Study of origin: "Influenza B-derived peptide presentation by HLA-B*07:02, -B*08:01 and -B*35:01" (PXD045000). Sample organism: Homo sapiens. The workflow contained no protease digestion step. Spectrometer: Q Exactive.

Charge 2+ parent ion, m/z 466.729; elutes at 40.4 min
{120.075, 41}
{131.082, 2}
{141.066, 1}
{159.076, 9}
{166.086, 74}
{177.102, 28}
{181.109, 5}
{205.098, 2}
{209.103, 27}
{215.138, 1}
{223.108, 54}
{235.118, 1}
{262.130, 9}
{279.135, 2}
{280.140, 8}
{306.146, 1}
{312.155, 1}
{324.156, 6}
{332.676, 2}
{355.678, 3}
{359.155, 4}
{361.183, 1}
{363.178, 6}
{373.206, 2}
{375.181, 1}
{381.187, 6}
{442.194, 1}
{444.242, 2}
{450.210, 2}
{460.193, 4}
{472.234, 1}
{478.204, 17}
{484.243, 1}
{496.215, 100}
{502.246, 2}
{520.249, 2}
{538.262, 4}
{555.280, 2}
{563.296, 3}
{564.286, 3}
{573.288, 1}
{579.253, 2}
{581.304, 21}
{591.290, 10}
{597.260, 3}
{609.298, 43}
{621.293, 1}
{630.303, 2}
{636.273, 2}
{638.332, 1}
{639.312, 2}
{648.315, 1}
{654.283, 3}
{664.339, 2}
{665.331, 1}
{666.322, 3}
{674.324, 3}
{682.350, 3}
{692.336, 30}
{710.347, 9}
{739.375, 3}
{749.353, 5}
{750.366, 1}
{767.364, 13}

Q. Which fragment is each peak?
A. 166.086 [y1 +F] | 223.108 [y2 +G] | 324.156 [y3 +T] | 209.103 [b2 +HA] | 280.140 [b3 +A] | 381.187 [b4 +T] | 496.215 [b5 +D] | 609.298 [b6 +I] | 710.347 [b7 +T] | 355.678 [b7^2] | 767.364 [b8 +G] | 205.098 [y2-H2O] | 306.146 [y3-H2O] | 262.130 [b3-H2O] | 363.178 [b4-H2O] | 478.204 [b5-H2O] | 591.290 [b6-H2O] | 692.336 [b7-H2O] | 749.353 [b8-H2O] | 375.181 [b8-H2O^2] | 181.109 [a2] | 581.304 [a6] | 682.350 [a7] | 739.375 [a8] | 131.082 [internal TG-CO] | 141.066 [internal TG-H2O] | 159.076 [internal TG] | 215.138 [internal IT] | 359.155 [internal AATD]

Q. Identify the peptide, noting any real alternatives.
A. HAATDITGF (very high, 99%)

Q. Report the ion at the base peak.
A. The signal at m/z 496.215 corresponds to b5, namely the first 5 residues (HAATD), charge 1+.